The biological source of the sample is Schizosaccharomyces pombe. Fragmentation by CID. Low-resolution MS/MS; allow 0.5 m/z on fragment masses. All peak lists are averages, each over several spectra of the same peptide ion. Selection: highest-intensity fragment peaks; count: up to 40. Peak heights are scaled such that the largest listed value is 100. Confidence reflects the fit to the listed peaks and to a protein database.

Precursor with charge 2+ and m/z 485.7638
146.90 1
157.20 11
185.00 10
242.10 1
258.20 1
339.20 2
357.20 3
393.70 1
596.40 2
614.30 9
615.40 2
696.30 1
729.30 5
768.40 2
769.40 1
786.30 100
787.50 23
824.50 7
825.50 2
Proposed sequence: AIGDEPLQK
Confidence in the match: 0.99
PTMs: none
Chemical formula: C42H71N11O15
Source protein: NAD-dependent malic enzyme (mae2, P40375)
Species: Schizosaccharomyces pombe
Peak identities: y7 (786.30) | a2 (157.20) | b2 (185.00) | y5 (614.30) | b8 (824.50) | y6 (729.30) | b4 (357.20) | y5 M+1 (615.40) | b8 M+1 (825.50) | b7 (696.30) | b3 (242.10)